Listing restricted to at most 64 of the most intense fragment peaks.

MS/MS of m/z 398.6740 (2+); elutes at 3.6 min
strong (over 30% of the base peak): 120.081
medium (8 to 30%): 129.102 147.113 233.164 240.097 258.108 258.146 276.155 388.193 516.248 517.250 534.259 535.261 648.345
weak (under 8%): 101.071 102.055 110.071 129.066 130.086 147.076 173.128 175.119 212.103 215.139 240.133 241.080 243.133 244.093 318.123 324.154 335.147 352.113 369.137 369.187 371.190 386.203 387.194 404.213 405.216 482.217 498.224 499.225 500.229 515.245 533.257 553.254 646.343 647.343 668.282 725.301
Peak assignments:
- immonium F, 120.08
- b2, 129.07
- y4, 553.25
- y3, 482.22
- a2, 101.07
- y6, 725.30
- y5, 668.28
- b3, 244.09
- y1, 175.12
- y2, 335.15
- y2-NH3, 318.12
Call: AGDAFC(cam)R [99%]
Modified residues: carbamidomethylation on C6; Molecular formula: C32H49N11O11S; Calculated monoisotopic mass: 795.3334 Da; Backbone bonds with an ion: 6 of 6; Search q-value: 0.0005; Order not shown by the fragments: none

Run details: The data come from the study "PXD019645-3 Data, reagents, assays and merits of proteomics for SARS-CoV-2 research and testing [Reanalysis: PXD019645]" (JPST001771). Proteins were digested with trypsin. The measurements were made on Orbitrap Fusion Lumos.